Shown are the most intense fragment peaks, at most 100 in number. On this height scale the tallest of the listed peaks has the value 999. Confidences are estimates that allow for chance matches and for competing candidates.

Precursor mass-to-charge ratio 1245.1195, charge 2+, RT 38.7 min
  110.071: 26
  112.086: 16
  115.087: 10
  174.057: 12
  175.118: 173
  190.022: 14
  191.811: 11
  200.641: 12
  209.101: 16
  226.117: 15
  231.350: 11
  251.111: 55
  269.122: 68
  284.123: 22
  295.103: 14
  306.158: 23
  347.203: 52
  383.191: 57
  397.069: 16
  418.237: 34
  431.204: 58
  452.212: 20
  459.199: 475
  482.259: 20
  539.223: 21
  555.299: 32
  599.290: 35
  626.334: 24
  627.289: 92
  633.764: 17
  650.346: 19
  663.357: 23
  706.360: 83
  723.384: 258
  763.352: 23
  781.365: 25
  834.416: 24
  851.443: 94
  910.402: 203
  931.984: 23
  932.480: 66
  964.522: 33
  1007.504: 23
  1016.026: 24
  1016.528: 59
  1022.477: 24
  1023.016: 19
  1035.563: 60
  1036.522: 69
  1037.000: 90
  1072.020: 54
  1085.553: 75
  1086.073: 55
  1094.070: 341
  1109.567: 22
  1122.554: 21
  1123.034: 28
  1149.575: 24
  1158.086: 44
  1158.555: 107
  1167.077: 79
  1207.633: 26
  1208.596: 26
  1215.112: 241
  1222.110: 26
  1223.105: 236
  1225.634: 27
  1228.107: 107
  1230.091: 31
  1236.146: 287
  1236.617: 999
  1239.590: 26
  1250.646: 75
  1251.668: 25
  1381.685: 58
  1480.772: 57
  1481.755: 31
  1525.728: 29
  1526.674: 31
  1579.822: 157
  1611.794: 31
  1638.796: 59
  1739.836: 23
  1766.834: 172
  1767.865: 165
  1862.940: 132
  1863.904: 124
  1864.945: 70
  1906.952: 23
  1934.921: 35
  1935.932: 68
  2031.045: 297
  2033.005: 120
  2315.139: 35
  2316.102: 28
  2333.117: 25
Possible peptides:
1) (ac)-MERPAPGEVVMSQAIQPAHATAR, probability 99%
Modifications: acetylation on the N-terminus
Calculated monoisotopic mass: 2488.2315 Da
Error: -2.8 ppm
Protein: Acetyl-coenzyme A thioesterase (ACOT12, Q8WYK0)
Order taken from the database: P4-A5, P6-G7, S12-Q13
Peaks accounted for: 175.118 y1, 347.203 y3, 418.237 y4, 555.299 y5, 626.334 y6, 723.384 y7, 851.443 y8, 964.522 y9, 1035.563 y10, 1250.646 y12, 1381.685 y13, 1480.772 y14, 1579.822 y15, 1862.940 y18, 931.984 y18^2, 2031.045 y20, 1016.026 y20^2, 1094.070 y21^2, 174.057 b1, 459.199 b3, 627.289 b5, 781.365 b7, 910.402 b8, 1239.590 b11, 1525.728 b14, 763.352 b14^2, 1638.796 b15, 1766.834 b16, 1863.904 b17, 1934.921 b18, 1036.522 b19^2, 1072.020 b20^2, 1122.554 b21^2, 2315.139 b22, 1158.086 b22^2, 706.360 y7-NH3, 834.416 y8-NH3, 1007.504 y20-NH3^2, 1085.553 y21-NH3^2, 539.223 b4-NH3, 1149.575 b22-NH3^2, 431.204 a3, 599.290 a5, 1906.952 a18, 1236.617 prec-NH3^2, 209.101 int(AH), 226.117 int(QP), 284.123 int(PGE), 383.191 int(PGEV), 452.212 int(PAPGE), 482.259 int(PGEVV), 110.071 H immonium, 112.086 R-NH3 immonium, 1935.932 b18 iso1

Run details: In terms of species, the sample is from Homo sapiens. Proteins were subjected to digestion with trypsin. Fragmentation type: HCD.